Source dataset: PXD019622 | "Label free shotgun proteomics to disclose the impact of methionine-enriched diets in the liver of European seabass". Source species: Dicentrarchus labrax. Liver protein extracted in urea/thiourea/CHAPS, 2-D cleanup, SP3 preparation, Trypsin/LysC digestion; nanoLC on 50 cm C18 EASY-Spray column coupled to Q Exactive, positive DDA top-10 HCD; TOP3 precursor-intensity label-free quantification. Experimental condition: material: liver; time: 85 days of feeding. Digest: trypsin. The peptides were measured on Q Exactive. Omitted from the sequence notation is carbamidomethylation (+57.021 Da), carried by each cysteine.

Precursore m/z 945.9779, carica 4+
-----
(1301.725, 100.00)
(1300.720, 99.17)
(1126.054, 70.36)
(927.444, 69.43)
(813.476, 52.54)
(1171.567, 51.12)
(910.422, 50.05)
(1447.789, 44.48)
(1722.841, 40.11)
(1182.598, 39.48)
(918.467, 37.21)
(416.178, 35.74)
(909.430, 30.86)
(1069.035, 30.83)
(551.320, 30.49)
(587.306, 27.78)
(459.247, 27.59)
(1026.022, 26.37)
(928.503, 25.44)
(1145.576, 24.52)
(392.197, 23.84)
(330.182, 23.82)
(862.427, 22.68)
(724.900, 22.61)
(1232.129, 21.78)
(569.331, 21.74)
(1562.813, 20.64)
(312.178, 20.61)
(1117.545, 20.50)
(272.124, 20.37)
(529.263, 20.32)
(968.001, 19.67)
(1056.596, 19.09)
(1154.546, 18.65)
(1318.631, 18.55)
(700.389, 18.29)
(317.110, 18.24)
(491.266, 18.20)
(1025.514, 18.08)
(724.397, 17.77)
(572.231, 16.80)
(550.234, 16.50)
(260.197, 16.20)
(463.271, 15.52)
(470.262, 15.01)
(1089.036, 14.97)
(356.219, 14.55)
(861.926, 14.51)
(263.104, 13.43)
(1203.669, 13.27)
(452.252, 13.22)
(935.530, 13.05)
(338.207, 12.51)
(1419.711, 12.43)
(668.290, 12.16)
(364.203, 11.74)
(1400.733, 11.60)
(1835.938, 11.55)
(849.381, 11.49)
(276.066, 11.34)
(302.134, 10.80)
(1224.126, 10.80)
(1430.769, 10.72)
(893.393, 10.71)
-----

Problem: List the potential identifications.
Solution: ELLNVDNEPFFVLNSDVICDFPFKDLLQFHR (99%)

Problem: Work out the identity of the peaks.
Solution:
ion	m/z
y2	312.18
y3	459.25
y4	587.31
y5	700.39
y6	813.48
y7	928.50
y8	1056.60
y9	1203.67
y10	1300.72
y11	1447.79
y11^2	724.40
y12	1562.81
y13	1722.84
y13^2	861.93
y14	1835.94
y14^2	918.47
y15^2	968.00
y16^2	1025.51
y17^2	1069.04
y18^2	1126.05
y19^2	1182.60
y20^2	1232.13
b3	356.22
b4	470.26
b5	569.33
b8	927.44
b10	1171.57
b11	1318.63
y11-NH3	1430.77
y18-NH3^2	1117.55
b3-H2O	338.21
b4-H2O	452.25
b5-H2O	551.32
b8-H2O	909.43
b8-NH3	910.42
b10-NH3	1154.55
internal-DF	263.10
internal-CD	276.07
internal-SDV	302.13
internal-NSD	317.11
internal-PFF	392.20
internal-NSDV	416.18
internal-PFFV	491.27
y11^2 iso1	724.90
y13^2 iso1	862.43
y16^2 iso1	1026.02
y10 iso1	1301.73

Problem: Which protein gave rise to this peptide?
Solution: mannose-1-phosphate guanylyltransferase (gmppb, A0A8C4GGE3), residues 97 to 127.

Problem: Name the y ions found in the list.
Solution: y2, y3, y4, y5, y6, y7, y8, y9, y10, y11, y12, y13, y14, y15, y16, y17, y18, y19 and y20.